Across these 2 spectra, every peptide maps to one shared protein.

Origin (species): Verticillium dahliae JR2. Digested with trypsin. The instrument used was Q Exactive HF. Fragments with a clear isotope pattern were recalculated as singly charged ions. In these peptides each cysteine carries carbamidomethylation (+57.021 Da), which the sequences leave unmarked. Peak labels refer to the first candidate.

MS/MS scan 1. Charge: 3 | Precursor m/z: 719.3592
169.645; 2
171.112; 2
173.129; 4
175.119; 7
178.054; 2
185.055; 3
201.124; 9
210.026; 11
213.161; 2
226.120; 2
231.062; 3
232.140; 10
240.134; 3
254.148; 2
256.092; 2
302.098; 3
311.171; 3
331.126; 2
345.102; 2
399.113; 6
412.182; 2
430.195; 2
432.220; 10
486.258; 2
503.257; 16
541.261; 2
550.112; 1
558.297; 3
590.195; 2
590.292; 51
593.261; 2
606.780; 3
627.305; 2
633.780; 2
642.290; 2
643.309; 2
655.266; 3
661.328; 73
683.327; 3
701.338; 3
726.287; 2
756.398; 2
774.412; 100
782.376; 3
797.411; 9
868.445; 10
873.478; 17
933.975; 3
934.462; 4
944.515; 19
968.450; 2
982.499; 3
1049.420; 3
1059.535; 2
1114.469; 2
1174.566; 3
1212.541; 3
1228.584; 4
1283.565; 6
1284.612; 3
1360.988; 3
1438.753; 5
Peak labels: 175.119: y1 +R | 232.140: y2 +G | 432.220: y4 +AE | 503.257: y5 +A | 590.292: y6 +S | 661.328: y7 +A | 774.412: y8 +L | 873.478: y9 +V | 944.515: y10 +A | 1059.535: y11 +D | 1174.566: y12 +N[+0.9840] | 201.124: b2 +VT | 430.195: b4 +DN | 558.297: b5 +K | 797.411: b8 +PAA | 868.445: b9 +A | 982.499: b10 +N | 1212.541: b12 +N[+0.9840]D | 606.780: b12(2+) | 1283.565: b13 +A | 642.290: b13(2+) | 643.309: y7-H2O | 756.398: y8-H2O | 412.182: b4-H2O | 541.261: b5-NH3 | 633.780: b13-NH3(2+) | 683.327: b14-NH3(2+) | 173.129: a2 | 171.112: internal AV | 213.161: internal VL | 231.062: internal N[+0.9840]D | 240.134: internal PAA | 302.098: internal N[+0.9840]DA | 311.171: internal PAAA | 331.126: internal TDN | 345.102: internal NN[+0.9840]D
Putative IDs:
1. VTDNKPAAANN[+0.9840]DAVLASAAEGR - 95%

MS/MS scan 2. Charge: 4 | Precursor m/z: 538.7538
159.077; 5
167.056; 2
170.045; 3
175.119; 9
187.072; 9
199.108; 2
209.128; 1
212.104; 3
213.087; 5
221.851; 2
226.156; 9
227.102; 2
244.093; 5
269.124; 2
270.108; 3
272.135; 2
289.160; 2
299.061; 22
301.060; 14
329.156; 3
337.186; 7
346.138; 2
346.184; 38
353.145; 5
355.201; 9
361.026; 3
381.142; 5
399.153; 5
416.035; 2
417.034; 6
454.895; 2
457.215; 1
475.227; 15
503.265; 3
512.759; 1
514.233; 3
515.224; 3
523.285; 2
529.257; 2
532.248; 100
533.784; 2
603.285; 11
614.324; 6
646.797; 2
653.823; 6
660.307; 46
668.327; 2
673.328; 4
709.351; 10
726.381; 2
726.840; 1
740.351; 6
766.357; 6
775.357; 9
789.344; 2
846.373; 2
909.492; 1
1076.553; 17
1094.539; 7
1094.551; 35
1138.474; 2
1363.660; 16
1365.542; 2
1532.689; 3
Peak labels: 175.119: y1 +R | 289.160: y2 +N | 346.184: y3 +G | 475.227: y4 +E | 532.248: y5 +G | 603.285: y6 +A | 660.307: y7 +G | 789.344: y8 +E | 846.373: y9 +G | 226.156: b2 +KP | 355.201: b3 +E | 523.285: b5 +PA | 709.351: b7 +GE | 1094.551: b11 | 653.823: b13(2+) +PN[+0.9840] | 1363.660: b14 +G | 775.357: b16(2+) +EG | 272.135: y2-NH3 | 329.156: y3-NH3 | 457.215: y4-H2O | 514.233: y5-H2O | 515.224: y5-NH3 | 209.128: b2-NH3 | 337.186: b3-H2O | 1076.553: b11-H2O | 673.328: b14-H2O(2+) | 1532.689: b16-NH3 | 766.357: b16-H2O(2+) | 159.077: internal GE-CO | 187.072: internal GE | 199.108: internal PE-CO | 213.087: internal PN[+0.9840] | 227.102: internal PE | 244.093: internal GEG | 270.108: internal PN[+0.9840]G | 399.153: internal DAPN[+0.9840]
Putative IDs:
1. KPEPAGEKADAPN[+0.9840]GEGAGEGNR - 95%

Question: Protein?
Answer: RRM domain-containing protein (BJF96_g2511, A0A2J8FCL4).

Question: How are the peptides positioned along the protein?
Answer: VTDNKPAAANNDAVLASAAEGR (28-49), KPEPAGEKADAPNGEGAGEGNR (126-147).

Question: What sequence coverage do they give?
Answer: They cover 12% of the protein, 44 of its 381 residues.